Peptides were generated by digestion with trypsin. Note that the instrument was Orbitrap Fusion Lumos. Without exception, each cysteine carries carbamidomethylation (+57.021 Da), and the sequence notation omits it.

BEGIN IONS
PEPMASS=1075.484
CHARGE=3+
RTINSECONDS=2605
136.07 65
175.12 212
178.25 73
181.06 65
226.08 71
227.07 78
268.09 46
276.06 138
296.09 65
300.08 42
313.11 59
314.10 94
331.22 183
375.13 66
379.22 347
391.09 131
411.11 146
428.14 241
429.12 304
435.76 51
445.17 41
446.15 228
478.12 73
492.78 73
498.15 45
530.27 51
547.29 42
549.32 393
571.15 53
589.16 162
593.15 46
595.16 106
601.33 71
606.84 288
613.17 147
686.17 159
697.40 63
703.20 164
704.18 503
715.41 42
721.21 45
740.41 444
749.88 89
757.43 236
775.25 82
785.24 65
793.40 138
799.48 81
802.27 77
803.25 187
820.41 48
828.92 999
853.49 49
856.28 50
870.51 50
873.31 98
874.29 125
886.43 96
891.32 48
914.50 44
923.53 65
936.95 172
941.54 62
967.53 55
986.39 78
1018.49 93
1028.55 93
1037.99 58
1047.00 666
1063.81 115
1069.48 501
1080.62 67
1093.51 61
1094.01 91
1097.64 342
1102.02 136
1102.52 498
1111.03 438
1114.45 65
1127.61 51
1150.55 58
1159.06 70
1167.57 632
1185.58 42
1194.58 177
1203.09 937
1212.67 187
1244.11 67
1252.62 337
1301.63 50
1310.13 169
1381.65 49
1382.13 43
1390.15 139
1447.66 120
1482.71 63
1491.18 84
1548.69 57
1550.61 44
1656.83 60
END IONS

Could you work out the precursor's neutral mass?
It is 3223.430 Da, since (m/z − 1.00728) × 3 gives that value.

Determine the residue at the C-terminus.
That is arginine (R).

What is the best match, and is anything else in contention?
1. QN(+0.98)SDCDVAIQGYTDASGNDDINIPLSERR [near certain]

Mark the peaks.
y1 at 175.12, y2 at 331.22, y4 at 547.29, y6 at 757.43, y6^2+ at 379.22, y7 at 870.51, y7^2+ at 435.76, y8^2+ at 492.78, y9 at 1097.64, y9^2+ at 549.32, y10 at 1212.67, y10^2+ at 606.84, y13^2+ at 749.88, y14^2+ at 793.40, y15 at 1656.83, y15^2+ at 828.92, y16^2+ at 886.43, y17^2+ at 936.95, y18^2+ at 1018.49, y19^2+ at 1047.00, y20^2+ at 1111.03, y21^2+ at 1167.57, y22^2+ at 1203.09, y23^2+ at 1252.62, y24^2+ at 1310.13, y25^2+ at 1390.15, y26^2+ at 1447.66, y27^2+ at 1491.18, y28^2+ at 1548.69, b4 at 446.15, b6 at 721.21, b8 at 891.32, y4-17 at 530.27, y6-17 at 740.41, y7-17 at 853.49, y8-17 at 967.53, y9-17 at 1080.62, y15-17^2+ at 820.41, y19-18^2+ at 1037.99, y20-18^2+ at 1102.02, y20-17^2+ at 1102.52, y21-17^2+ at 1159.06, y22-17^2+ at 1194.58, y23-17^2+ at 1244.11, y24-17^2+ at 1301.63, y25-17^2+ at 1381.65, b2-18 at 226.08, b2-17 at 227.07, b3-18 at 313.11, b3-17 at 314.10, b4-18 at 428.14, b4-17 at 429.12, b5-17 at 589.16, b6-18 at 703.20, b6-17 at 704.18, b7-18 at 802.27, b7-17 at 803.25, b8-18 at 873.31, b8-17 at 874.29, b9-18 at 986.39, b10-18 at 1114.45, b14-18 at 1550.61, p-18^3+ at 1069.48, DC internal at 276.06, CDV internal at 375.13, DCD internal at 391.09, N(+0.98)SDC internal at 478.12, immonium Y at 136.07